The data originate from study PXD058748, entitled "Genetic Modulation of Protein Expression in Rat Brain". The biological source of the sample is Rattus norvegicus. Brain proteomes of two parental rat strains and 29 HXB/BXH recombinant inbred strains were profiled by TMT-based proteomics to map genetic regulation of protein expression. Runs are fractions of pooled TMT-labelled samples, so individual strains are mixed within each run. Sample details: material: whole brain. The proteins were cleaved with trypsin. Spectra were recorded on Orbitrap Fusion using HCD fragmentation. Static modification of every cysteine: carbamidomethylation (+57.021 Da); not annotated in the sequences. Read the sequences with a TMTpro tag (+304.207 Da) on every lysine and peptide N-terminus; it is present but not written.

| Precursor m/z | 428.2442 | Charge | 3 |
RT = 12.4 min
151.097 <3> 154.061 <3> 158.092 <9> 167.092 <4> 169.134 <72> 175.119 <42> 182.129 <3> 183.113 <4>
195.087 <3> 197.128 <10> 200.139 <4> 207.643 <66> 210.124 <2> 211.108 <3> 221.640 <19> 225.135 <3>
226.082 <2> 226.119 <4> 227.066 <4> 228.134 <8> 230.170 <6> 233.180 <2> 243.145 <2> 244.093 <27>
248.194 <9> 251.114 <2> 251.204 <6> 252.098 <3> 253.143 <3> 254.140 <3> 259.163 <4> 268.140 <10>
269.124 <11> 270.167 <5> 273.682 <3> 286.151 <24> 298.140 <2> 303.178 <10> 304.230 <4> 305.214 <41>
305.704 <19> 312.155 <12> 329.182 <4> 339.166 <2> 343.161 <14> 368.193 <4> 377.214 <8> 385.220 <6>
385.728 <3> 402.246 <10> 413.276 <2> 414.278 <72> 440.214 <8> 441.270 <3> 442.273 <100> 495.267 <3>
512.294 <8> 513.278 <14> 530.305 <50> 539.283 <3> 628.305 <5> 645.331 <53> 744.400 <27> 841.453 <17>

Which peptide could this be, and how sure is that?
HPVDQVQR
Probability correct: 99%
Other possibilities: none

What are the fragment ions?
158.09: y1-NH3, 169.13: int. PV-CO, 175.12: y1, 197.13: int. PV, 200.14: int. QV-CO, 221.64: b1(2+), 228.13: int. QV, 244.09: int. DQ, 270.17: b2(2+), 286.15: y2-NH3, 303.18: y2, 305.21: tag ion, 312.16: int. PVD, 343.16: int. VDQ, 377.21: b4(2+), 385.22: y3-NH3, 402.25: y3, 414.28: a1, 440.21: int. PVDQ, 442.27: b1, 512.29: y4-H2O, 513.28: y4-NH3, 530.31: y4, 539.28: int. PVDQV, 628.31: y5-NH3, 645.33: y5, 744.40: y6, 841.45: y7

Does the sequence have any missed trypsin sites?
The peptide contains none.

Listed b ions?
b1, b2 and b4.